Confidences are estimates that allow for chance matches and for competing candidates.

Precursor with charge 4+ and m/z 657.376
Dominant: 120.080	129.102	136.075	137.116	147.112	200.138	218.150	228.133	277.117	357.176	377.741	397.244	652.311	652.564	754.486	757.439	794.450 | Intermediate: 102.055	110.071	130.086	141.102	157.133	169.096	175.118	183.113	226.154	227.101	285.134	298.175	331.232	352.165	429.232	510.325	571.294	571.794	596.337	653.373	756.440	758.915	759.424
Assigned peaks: 147.112: y_1; 218.150: y_2; 331.232: y_3; 754.486: y_7; 377.741: y_7 2+; 756.440: y_14 2+; 757.439: y_20 3+; 228.133: b_2; 357.176: b_3; 129.102: y_1-H2O; 130.086: y_1-NH3; 200.138: a_2; 102.055: immonium E; 136.075: immonium Y
Proposed sequence: NLEPKYKELGEKLSKDPNIVIAK, high
Modified residues: none
Explained intensity: 51%
Measured neutral mass: 2625.475 Da

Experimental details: The sample derives from Homo sapiens. Enzymatic digestion was performed using trypsin. The spectra were recorded with HCD fragmentation.